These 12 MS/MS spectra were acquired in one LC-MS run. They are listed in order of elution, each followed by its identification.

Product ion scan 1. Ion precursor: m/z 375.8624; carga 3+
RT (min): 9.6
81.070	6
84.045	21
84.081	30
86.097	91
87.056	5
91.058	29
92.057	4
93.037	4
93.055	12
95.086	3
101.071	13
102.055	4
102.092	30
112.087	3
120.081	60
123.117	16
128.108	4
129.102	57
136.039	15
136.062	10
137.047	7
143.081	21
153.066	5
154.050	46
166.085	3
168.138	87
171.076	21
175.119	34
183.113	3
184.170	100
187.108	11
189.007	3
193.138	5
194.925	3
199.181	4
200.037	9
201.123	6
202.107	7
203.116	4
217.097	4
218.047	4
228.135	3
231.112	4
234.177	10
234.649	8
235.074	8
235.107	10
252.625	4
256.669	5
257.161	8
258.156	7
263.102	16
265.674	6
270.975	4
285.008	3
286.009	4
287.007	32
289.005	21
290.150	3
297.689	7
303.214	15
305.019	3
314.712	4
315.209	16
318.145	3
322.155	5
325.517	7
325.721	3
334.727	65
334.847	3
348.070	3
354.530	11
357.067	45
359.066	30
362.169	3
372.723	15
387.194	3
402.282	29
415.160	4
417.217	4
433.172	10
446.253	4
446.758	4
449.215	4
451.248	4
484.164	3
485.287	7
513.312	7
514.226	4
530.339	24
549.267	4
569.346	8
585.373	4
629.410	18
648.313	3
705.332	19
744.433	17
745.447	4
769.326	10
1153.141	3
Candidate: SM[+15.9949]FDVQVKR [99%]
Error: +0.5 ppm
Precursor neutral mass: 1124.565 Da
Fragment matches:
- 84.045: immonium Q-NH3
- 84.081: immonium K-NH3
- 101.071: immonium Q
- 112.087: immonium R-NH3
- 120.081: immonium F
- 171.076: b2-CH4SO
- 175.119: y1
- 235.074: b2
- 257.161: y4-NH3 2+
- 265.674: y4 2+
- 303.214: y2
- 315.209: y5 2+
- 318.145: b3-CH4SO
- 354.530: prec-CH4SO 3+
- 372.723: y6 2+
- 402.282: y3
- 433.172: b4-CH4SO
- 446.253: y7 2+
- 446.758: y7 2+ isotope
- 513.312: y4-NH3
- 530.339: y4
- 629.410: y5
- 744.433: y6

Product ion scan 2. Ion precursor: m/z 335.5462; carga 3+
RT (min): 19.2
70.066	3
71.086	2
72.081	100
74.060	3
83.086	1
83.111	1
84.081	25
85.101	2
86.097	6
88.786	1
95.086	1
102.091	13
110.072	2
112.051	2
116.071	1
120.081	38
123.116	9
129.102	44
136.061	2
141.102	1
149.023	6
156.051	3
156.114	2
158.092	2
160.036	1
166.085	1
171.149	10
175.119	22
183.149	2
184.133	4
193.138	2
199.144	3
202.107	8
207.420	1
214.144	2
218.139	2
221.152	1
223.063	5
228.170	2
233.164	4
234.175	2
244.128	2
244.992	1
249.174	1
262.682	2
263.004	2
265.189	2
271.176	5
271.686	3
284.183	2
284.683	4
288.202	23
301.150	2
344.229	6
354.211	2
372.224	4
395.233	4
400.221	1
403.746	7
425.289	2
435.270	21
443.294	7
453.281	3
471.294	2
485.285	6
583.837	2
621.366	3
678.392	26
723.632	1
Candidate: VVKGSVFLR [99%]
Error: -1.1 ppm
Precursor neutral mass: 1003.617 Da
Fragment matches:
- 72.081: immonium V
- 84.081: immonium K-NH3
- 86.097: immonium L/I
- 120.081: immonium F
- 158.092: y1-NH3
- 171.149: a2
- 175.119: y1
- 199.144: b2
- 218.139: y3 2+
- 228.170: int(VK)
- 244.128: int(GSV)
- 271.176: y2-NH3
- 288.202: y2
- 372.224: int(VKGS)
- 395.233: y7-NH3 2+
- 403.746: y7 2+
- 435.270: y3
- 443.294: a5
- 453.281: y8 2+
- 471.294: b5
- 621.366: y5
- 678.392: y6

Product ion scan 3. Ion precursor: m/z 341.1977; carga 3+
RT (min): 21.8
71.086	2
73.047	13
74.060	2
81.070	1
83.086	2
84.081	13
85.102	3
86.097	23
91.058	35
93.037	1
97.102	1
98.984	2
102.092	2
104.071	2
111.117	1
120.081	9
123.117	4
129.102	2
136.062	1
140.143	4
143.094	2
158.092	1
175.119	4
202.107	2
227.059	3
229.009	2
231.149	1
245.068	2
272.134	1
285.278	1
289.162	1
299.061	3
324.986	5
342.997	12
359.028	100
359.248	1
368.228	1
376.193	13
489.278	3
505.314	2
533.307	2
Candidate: KIGSFLSNR [99%]
Error: -0.3 ppm
Precursor neutral mass: 1020.571 Da
Fragment matches:
- 84.081: immonium K-NH3
- 86.097: immonium L/I
- 120.081: immonium F
- 158.092: y1-NH3
- 175.119: y1
- 272.134: y2-NH3
- 289.162: y2
- 368.228: b4-H2O
- 376.193: y3
- 489.278: y4
- 505.314: a5
- 533.307: b5

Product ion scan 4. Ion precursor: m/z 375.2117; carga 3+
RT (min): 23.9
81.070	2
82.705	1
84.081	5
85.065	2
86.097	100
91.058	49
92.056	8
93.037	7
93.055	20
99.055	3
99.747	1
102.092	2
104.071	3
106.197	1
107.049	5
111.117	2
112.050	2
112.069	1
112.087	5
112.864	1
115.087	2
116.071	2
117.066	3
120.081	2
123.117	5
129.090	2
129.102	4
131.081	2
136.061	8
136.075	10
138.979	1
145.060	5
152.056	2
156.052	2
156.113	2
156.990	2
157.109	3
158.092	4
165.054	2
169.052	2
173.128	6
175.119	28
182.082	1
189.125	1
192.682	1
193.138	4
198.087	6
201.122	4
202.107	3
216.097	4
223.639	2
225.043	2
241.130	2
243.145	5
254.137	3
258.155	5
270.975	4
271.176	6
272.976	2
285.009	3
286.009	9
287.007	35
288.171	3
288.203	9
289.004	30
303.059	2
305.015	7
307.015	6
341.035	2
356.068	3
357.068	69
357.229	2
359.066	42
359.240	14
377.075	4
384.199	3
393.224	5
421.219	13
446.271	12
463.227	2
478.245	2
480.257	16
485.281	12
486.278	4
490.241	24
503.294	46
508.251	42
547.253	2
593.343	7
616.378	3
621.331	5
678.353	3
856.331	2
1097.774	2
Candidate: RTYSLGSALR [99%]
Error: -1.1 ppm
Precursor neutral mass: 1122.613 Da
Fragment matches:
- 86.097: immonium L/I
- 112.087: immonium R-NH3
- 117.066: int(GS-CO)
- 136.075: immonium Y
- 145.060: int(GS)
- 157.109: y1-H2O
- 158.092: y1-NH3
- 173.128: int(SL-CO)
- 175.119: y1
- 198.087: int(GSA-H2O)
- 201.122: int(SL)
- 202.107: b3-H2O 2+
- 216.097: int(GSA)
- 223.639: y4 2+
- 241.130: b2-NH3
- 243.145: y5-H2O 2+
- 258.155: b2
- 271.176: y2-NH3
- 288.203: y2
- 359.240: y3
- 393.224: a3
- 421.219: b3
- 446.271: y4
- 480.257: a4
- 485.281: y5-H2O
- 490.241: b4-H2O
- 503.294: y5
- 508.251: b4
- 593.343: a5
- 616.378: y6
- 621.331: b5
- 678.353: b6

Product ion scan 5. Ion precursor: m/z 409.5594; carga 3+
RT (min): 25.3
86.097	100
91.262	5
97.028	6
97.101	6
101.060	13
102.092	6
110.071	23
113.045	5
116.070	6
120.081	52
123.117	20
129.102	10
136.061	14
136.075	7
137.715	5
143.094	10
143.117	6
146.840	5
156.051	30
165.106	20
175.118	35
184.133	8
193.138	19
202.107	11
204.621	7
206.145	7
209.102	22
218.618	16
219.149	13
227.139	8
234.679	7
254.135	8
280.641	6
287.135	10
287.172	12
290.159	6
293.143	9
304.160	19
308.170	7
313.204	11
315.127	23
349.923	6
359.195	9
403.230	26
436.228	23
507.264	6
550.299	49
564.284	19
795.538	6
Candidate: HAVQAGIFVER [99%]
Error: -0.3 ppm
Precursor neutral mass: 1225.656 Da
Fragment matches:
- 86.097: immonium L/I
- 110.071: immonium H
- 120.081: immonium F
- 175.118: y1
- 209.102: b2
- 218.618: b4 2+
- 254.135: b5 2+
- 287.135: y2-NH3
- 290.159: b3-H2O
- 304.160: y2
- 308.170: b3
- 403.230: y3
- 436.228: b4
- 507.264: b5
- 550.299: y4
- 564.284: b6

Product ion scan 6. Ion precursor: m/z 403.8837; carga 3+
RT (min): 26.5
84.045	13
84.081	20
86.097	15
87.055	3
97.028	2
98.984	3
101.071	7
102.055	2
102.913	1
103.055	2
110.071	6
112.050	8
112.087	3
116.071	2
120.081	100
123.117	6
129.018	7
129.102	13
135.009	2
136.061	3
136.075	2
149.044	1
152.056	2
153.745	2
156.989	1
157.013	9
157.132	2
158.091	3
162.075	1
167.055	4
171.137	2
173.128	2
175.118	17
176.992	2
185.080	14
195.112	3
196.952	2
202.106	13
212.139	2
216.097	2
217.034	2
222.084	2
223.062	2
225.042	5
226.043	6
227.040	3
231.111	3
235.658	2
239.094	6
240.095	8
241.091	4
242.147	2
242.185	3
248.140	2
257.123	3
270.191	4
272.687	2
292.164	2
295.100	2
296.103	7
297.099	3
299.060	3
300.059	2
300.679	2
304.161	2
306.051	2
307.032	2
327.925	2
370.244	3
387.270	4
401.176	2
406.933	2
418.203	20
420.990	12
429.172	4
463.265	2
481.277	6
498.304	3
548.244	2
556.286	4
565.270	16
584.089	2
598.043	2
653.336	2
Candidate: KLQQFFNER [99%]
Error: -0.8 ppm
Precursor neutral mass: 1208.629 Da
Fragment matches:
- 84.045: immonium E-H2O
- 84.081: immonium K-NH3
- 86.097: immonium L/I
- 87.055: immonium N
- 101.071: immonium Q
- 102.055: immonium E
- 112.087: immonium R-NH3
- 120.081: immonium F
- 158.091: y1-NH3
- 175.118: y1
- 242.147: int(LQ)
- 242.185: b2
- 257.123: int(QQ)
- 304.161: y2
- 370.244: b3
- 401.176: y3-NH3
- 418.203: y3
- 481.277: b4-NH3
- 498.304: b4
- 548.244: y4-NH3
- 565.270: y4

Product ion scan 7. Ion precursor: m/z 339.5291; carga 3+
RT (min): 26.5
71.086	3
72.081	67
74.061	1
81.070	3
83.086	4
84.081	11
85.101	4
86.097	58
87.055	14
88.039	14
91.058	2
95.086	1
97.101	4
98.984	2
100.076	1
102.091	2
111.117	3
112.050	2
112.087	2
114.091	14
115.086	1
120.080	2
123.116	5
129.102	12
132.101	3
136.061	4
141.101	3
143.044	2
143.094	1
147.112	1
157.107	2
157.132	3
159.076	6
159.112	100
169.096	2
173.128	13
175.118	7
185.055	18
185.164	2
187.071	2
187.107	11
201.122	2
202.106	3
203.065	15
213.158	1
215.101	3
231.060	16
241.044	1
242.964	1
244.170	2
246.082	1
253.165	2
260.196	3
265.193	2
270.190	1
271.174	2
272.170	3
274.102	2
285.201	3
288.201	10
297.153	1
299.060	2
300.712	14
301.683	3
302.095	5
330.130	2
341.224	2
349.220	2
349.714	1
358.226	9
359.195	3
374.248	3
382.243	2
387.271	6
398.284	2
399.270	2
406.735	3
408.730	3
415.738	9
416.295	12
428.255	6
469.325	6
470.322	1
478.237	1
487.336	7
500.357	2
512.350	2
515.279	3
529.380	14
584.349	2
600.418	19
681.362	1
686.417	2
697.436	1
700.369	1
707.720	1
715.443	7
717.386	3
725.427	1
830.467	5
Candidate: SVDDAIRKL [99%]
Error: -0.7 ppm
Precursor neutral mass: 1015.565 Da
Fragment matches:
- 72.081: immonium V
- 84.081: immonium K-NH3
- 86.097: immonium L/I
- 88.039: immonium D
- 112.087: immonium R-NH3
- 114.091: y1-H2O
- 132.101: y1
- 159.076: int(DA-CO)
- 159.112: a2
- 169.096: b2-H2O
- 187.071: int(DA)
- 187.107: b2
- 203.065: int(DD-CO)
- 215.101: int(VD)
- 231.060: int(DD)
- 260.196: y2
- 265.193: y4 2+
- 270.190: int(IR)
- 285.201: int(RK)
- 300.712: y5 2+
- 302.095: int(DDA)
- 330.130: int(VDD)
- 349.220: y6-H2O 2+
- 349.714: y6-NH3 2+
- 358.226: y6 2+
- 398.284: y3-H2O
- 399.270: y3-NH3
- 406.735: y7-H2O 2+
- 415.738: y7 2+
- 416.295: y3
- 469.325: int(AIRK)
- 512.350: y4-NH3
- 529.380: y4
- 600.418: y5
- 697.436: y6-H2O
- 715.443: y6
- 830.467: y7

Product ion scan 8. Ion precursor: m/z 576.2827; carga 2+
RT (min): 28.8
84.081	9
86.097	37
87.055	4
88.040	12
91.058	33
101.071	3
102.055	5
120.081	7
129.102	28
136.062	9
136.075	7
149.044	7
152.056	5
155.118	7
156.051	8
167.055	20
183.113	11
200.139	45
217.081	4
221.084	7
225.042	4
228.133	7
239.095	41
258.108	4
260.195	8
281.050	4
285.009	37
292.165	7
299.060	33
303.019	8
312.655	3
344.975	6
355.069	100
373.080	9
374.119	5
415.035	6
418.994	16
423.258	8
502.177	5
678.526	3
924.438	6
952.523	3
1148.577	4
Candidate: NLDEEQYKL [85%]
Error: +0.2 ppm
Precursor neutral mass: 1150.551 Da
Fragment matches:
- 84.081: immonium K-NH3
- 86.097: immonium L/I
- 87.055: a1
- 88.040: immonium D
- 101.071: immonium Q
- 102.055: immonium E
- 136.075: immonium Y
- 200.139: a2
- 228.133: b2
- 260.195: y2
- 374.119: int(DEE)
- 423.258: y3
- 502.177: int(DEEQ)
- 924.438: y7

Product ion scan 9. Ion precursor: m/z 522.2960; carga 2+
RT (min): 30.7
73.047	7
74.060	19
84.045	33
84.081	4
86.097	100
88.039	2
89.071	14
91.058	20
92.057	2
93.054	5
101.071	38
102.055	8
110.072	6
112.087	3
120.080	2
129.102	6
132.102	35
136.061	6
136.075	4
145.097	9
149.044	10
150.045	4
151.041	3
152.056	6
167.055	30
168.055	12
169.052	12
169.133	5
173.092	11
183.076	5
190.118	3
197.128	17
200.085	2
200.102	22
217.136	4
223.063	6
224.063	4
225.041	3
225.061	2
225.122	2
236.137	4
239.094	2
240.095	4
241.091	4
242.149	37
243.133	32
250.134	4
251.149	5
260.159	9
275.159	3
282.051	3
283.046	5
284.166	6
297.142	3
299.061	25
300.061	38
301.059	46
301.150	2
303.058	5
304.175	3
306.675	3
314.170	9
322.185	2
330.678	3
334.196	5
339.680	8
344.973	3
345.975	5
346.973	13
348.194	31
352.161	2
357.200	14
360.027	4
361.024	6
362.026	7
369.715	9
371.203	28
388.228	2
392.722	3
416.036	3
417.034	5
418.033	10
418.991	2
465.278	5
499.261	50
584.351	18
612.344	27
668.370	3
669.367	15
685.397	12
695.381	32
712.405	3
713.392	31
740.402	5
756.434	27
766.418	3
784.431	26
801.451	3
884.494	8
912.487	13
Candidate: RVDQLTAQL [99%]
Error: +0.3 ppm
Precursor neutral mass: 1042.577 Da
Fragment matches:
- 74.060: immonium T
- 84.045: immonium Q-NH3
- 86.097: immonium L/I
- 88.039: immonium D
- 101.071: immonium Q
- 112.087: immonium R-NH3
- 132.102: y1
- 242.149: y2-H2O
- 243.133: y2-NH3
- 250.134: b4 2+
- 260.159: y2
- 301.150: int(TAQ)
- 306.675: b5 2+
- 314.170: y3-NH3
- 348.194: b6-H2O 2+
- 357.200: b6 2+
- 371.203: b3
- 392.722: b7 2+
- 499.261: b4
- 584.351: a5
- 612.344: b5
- 685.397: a6
- 695.381: b6-H2O
- 713.392: b6
- 756.434: a7
- 766.418: b7-H2O
- 784.431: b7
- 884.494: a8
- 912.487: b8

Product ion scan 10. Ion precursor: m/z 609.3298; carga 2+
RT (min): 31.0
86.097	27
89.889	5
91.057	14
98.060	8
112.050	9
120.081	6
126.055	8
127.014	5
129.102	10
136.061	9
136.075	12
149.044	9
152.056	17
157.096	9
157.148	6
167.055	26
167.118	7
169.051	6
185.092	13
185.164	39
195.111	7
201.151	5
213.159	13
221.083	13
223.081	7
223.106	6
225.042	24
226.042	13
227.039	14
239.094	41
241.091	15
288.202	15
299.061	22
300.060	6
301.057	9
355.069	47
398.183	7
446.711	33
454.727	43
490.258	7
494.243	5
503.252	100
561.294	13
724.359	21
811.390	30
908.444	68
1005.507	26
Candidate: VLPPSYASDRL [99%]
Error: -0.1 ppm
Precursor neutral mass: 1216.645 Da
Fragment matches:
- 86.097: immonium L/I
- 136.075: immonium Y
- 157.096: int(PS-CO)
- 167.118: int(PP-CO)
- 185.092: int(PS)
- 185.164: a2
- 195.111: int(PP)
- 213.159: b2
- 288.202: y2
- 454.727: y8 2+
- 490.258: y4
- 494.243: y9-H2O 2+
- 503.252: y9 2+
- 561.294: y5
- 724.359: y6
- 811.390: y7
- 908.444: y8
- 1005.507: y9

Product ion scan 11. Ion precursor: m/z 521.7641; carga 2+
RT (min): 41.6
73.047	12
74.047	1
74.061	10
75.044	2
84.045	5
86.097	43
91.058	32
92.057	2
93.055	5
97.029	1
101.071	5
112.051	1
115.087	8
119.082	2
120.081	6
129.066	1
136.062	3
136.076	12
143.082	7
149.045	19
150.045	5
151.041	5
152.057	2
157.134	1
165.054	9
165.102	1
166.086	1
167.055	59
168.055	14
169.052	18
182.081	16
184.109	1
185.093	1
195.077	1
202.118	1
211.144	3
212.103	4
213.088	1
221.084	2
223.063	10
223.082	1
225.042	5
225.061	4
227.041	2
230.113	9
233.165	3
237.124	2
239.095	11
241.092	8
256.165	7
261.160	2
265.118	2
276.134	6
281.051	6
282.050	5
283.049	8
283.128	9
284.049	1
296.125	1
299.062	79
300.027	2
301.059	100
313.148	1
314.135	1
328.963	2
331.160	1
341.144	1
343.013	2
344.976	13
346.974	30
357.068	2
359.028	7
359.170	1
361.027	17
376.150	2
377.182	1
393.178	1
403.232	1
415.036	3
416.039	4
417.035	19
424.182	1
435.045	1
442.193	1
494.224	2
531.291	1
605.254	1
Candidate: AAIFQTQTY [99%]
Error: +0.5 ppm
Precursor neutral mass: 1041.514 Da
Fragment matches:
- 74.061: immonium T
- 84.045: immonium Q-NH3
- 86.097: immonium L/I
- 101.071: immonium Q
- 115.087: a2
- 120.081: immonium F
- 136.076: immonium Y
- 143.082: b2
- 182.081: y1
- 256.165: b3
- 265.118: y2-H2O
- 283.128: y2
- 393.178: y3-H2O
- 403.232: b4
- 494.224: y4-H2O
- 531.291: b5

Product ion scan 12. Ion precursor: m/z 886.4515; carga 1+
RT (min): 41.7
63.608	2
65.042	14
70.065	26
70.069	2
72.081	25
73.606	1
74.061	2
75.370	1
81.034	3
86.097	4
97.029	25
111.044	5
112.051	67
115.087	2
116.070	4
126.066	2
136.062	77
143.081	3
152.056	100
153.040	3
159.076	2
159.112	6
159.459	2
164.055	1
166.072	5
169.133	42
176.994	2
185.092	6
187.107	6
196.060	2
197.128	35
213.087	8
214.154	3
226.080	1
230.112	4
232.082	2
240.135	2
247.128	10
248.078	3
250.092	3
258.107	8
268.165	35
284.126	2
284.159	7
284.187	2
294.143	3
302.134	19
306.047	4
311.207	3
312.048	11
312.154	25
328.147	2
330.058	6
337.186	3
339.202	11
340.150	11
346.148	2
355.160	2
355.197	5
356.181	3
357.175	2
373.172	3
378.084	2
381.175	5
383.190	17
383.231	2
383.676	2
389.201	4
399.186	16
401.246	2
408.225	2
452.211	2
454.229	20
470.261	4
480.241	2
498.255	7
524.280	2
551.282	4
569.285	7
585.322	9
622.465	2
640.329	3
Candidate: SVDPVAADL [99%]
Error: -0.2 ppm
Precursor neutral mass: 885.444 Da
Fragment matches:
- 70.065: immonium P
- 72.081: immonium V
- 86.097: immonium L/I
- 159.112: a2
- 187.107: b2
- 247.128: y2
- 302.134: b3
- 381.175: b4-H2O
- 389.201: y4
- 399.186: b4
- 470.261: y5-H2O
- 480.241: b5-H2O
- 498.255: b5
- 551.282: b6-H2O
- 569.285: b6
- 585.322: y6
- 640.329: b7

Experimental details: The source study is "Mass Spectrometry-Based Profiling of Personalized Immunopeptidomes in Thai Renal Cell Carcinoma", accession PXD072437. organism=Homo sapiens. The peptides were analyzed without enzymatic digestion. MS instrument: Q Exactive HF.